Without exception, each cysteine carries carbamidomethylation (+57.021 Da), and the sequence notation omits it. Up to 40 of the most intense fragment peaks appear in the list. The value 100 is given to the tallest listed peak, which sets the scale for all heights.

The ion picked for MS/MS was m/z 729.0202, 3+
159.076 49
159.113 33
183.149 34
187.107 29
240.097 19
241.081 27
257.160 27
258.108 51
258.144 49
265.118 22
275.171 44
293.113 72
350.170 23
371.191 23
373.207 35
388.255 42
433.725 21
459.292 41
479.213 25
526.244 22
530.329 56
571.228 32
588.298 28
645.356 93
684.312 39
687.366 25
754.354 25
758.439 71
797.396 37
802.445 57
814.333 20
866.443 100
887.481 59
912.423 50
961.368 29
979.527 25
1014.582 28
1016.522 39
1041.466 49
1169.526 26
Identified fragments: 275.171 (y2 +QK), 388.255 (y3 +L), 459.292 (y4 +A), 530.329 (y5 +A), 645.356 (y6 +D), 758.439 (y7 +L), 887.481 (y8 +E), 1016.522 (y9 +E), 159.076 (b2 +SA), 571.228 (b6), 684.312 (b7 +L), 797.396 (b8 +L), 912.423 (b9 +D), 1041.466 (b10 +E), 1169.526 (b11 +Q), 257.160 (y2-H2O), 258.144 (y2-NH3), 240.097 (int. EQ-H2O), 258.108 (int. EQ), 371.191 (int. LDAA)
Assignment: SAGSMHLLDEQEELDAALQK (near certain)
Molecular formula: C91H149N25O35S
Precursor mass error: +0.9 ppm
Bonds covered: 14 of 19
Stretches of unproven order: S1-A2, G3-H6, Q19-K20
Likely also present: SVYELPAM(ox)GVFTK, 2+, precursor 729.37. Ions: 187.107 (b2), 350.170 (b3), 479.213 (b4), 866.443 (y8), 979.527 (y9)

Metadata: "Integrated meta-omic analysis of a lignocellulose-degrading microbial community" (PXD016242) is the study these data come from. The sample: organism: SEM1b microbial consortium (Ruminiclostridium thermocellum, Coprothermobacter proteolyticus, Methanothermobacter thermautotrophicus and others); material: cells from culture; medium: spruce cellulose medium; time: 18 h. Protease used: trypsin. Instrument: Q Exactive (fragmentation by HCD).